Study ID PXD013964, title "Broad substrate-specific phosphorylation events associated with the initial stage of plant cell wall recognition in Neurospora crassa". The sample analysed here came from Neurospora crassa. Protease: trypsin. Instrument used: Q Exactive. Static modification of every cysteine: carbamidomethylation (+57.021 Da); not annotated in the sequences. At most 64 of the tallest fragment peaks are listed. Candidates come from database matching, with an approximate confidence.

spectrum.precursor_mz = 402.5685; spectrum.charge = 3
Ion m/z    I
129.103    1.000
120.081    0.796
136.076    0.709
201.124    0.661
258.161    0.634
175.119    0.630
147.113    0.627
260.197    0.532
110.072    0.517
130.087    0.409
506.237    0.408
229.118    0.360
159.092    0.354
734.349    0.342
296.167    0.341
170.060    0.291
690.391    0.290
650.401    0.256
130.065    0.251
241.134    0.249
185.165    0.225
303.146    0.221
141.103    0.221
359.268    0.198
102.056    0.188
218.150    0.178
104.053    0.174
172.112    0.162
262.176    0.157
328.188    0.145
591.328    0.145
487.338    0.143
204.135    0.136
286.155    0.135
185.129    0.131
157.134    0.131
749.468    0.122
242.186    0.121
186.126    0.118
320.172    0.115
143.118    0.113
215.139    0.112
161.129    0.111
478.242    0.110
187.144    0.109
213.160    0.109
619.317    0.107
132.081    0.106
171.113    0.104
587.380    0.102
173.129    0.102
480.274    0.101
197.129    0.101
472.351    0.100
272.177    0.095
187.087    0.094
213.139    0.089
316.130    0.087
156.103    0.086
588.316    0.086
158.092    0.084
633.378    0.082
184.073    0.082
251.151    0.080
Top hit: YREGLDLVLK (99%)
PTMs: none
Intensity explained: 37%
Backbone bonds with an ion: 7 of 9
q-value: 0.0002
Protein match: Multidrug resistance-associated protein 1 (NCU09012, Q7S0S1)
Position in protein: 1324-1333
Species: Neurospora crassa
Neutral mass: 1204.684 Da
Residues the ladder does not order: Y1-R2, E3-G4
Peak identities: immonium E 102.056 | y1-18 129.103 | y1-17 130.087 | immonium Y 136.076 | y1 147.113 | y2-18 242.186 | y2 260.197 | b2-17 303.146 | b2 320.172 | int DLV 328.188 | y3 359.268 | y4 472.351 | a4 478.242 | b4 506.237 | y5 587.380 | a5 591.328 | b5 619.317 | b6 734.349